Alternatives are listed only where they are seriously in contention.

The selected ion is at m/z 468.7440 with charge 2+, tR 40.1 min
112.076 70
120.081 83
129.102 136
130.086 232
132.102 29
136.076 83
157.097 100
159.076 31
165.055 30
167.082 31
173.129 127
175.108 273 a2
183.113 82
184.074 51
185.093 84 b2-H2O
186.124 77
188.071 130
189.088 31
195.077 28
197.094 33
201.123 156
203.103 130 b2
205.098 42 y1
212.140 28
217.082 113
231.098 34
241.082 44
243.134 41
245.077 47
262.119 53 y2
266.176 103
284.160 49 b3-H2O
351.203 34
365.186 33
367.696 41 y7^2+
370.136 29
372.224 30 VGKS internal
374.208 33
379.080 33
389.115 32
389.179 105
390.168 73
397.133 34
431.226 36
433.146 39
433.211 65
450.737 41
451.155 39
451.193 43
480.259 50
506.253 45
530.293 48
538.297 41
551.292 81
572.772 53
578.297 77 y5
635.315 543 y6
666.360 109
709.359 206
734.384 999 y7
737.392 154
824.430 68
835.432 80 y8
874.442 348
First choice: TTVGKSTGW
Probability correct: 99%
Calculated mass: 935.4712 Da
Backbone bonds with an ion: 6 of 8
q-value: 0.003
From protein: Neutral alpha-glucosidase C (GANC, Q8TET4)
Observed mass: 935.473 Da
Order taken from the database: K5-T7

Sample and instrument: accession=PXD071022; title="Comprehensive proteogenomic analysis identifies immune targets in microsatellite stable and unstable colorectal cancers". Sample source (organism): Homo sapiens. Recorded for this sample: material: primary tumor tissue (large intestine); clinical group: colorectal adenocarcinoma; extract: HLA class I peptides (W6/32 immunoprecipitation). Take into account that no protease digestion was applied to these peptides. Mass spectrometer: Orbitrap Ascend.